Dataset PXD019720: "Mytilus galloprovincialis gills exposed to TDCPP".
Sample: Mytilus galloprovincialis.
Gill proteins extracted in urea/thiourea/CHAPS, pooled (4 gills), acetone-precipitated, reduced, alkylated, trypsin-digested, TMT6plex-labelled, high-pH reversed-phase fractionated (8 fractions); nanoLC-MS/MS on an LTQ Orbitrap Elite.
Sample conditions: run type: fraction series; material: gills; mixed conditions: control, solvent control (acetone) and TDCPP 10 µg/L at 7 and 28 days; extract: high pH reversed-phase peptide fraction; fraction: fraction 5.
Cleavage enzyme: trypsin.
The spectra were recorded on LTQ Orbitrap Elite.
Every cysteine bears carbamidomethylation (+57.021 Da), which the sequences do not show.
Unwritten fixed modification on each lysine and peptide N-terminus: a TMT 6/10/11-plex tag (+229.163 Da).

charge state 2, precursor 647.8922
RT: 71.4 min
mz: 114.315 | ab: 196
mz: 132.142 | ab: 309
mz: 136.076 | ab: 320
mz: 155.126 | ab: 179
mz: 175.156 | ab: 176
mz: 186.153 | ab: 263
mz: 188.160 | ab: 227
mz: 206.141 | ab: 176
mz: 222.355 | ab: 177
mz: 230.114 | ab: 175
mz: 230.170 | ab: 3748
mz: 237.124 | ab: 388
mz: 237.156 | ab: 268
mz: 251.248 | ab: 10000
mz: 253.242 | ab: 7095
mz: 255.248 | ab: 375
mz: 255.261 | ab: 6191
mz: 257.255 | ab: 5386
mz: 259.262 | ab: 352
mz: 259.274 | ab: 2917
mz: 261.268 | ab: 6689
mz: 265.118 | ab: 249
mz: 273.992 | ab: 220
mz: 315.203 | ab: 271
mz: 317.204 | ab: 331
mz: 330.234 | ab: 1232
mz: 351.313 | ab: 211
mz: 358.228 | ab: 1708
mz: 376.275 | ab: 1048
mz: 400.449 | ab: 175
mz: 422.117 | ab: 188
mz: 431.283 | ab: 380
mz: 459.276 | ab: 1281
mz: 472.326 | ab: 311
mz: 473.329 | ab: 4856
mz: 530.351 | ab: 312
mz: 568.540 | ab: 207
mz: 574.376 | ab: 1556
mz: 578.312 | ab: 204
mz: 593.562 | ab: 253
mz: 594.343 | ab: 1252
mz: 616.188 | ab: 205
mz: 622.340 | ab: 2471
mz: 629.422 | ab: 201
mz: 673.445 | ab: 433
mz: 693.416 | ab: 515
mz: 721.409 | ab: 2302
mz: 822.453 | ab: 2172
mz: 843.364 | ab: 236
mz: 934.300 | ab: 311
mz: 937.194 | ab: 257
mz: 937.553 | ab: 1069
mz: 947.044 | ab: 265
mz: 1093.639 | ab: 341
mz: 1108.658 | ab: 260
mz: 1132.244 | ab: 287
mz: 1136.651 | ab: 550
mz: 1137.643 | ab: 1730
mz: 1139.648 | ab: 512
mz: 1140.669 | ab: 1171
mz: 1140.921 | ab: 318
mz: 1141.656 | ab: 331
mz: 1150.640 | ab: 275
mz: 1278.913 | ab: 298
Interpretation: QTYVTPK (high, 99%)
Modified residues: only the fixed ones | Calculated monoisotopic mass: 1293.7698 Da | Cleavages seen: 6 of 6 | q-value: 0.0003 | Protein: Dynein heavy chain, axonemal (MGAL_10B085544, A0A8B6FT09) | Residues: 3179-3185
Fragment assignments:
ion	m/z
Y immonium	136.076
whole tag	230.170
a1	330.234
b1	358.228
y1	376.275
a2	431.283
b2	459.276
y2	473.329
y3	574.376
a3	594.343
b3	622.340
y4	673.445
a4	693.416
b4	721.409
b5	822.453
y6	937.553